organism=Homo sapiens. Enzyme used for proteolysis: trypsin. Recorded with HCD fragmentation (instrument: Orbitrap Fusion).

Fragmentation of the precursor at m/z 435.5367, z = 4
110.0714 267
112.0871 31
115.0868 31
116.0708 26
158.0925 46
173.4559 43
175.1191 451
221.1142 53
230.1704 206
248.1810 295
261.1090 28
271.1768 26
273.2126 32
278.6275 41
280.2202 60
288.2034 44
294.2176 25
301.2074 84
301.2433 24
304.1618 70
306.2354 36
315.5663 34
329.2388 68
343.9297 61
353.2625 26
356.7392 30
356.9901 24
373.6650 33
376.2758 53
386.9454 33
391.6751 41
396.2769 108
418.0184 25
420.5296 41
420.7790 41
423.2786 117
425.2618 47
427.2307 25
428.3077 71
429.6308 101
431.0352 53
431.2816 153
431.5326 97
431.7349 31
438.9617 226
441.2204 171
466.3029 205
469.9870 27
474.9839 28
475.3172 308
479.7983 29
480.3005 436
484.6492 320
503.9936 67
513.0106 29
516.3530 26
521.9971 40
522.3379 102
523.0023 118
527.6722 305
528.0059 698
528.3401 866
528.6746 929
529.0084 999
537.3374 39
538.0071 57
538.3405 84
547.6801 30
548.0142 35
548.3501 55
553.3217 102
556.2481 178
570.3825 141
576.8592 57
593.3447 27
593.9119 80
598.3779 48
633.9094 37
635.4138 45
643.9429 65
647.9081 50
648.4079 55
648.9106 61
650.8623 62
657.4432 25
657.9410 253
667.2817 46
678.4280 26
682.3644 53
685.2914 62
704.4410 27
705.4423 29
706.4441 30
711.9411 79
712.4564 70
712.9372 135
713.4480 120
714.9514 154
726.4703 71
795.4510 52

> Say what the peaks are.
y(1) +R 175.1191; y(2) +I 288.2034; y(3) +H 425.2618; y(4) +Q 553.3217; y(5) +E 682.3644; y(6) +L 795.4510; y(7)++ +K[+229.1629] 576.8592; b(1)++ +[+229.1629]-K[+229.1629] 294.2176; b(2)+++ +K[+229.1629] 315.5663; b(3)+++ +L 353.2625; b(4)++ +E 593.9119; b(4)+++ 396.2769; b(5)++ +Q 657.9410; b(5)+++ 438.9617; b(6)++ +H 726.4703; b(6)+++ 484.6492; y(1)-NH3 158.0925; y(2)-NH3 271.1768; p-H2O++++ 431.0352; p-NH3++++ 431.2816; imm H 110.0714; imm R-NH3 112.0871; tag ion 230.1704; p-NH3++++ iso1 431.5326

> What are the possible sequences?
[+229.1629]-K[+229.1629]K[+229.1629]LEQHIR (near certain)

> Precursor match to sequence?
Expected m/z 435.5369; deviation -0.5 ppm.

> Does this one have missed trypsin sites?
Yes, 2; the enzyme did not cut after K1 and K2.

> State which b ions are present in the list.
b1, b2, b3, b4, b5 and b6.

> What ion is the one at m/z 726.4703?
The peak at m/z 726.4703 is the ion b(6)++, which here means the first 6 residues (KKLEQH), charge 2+.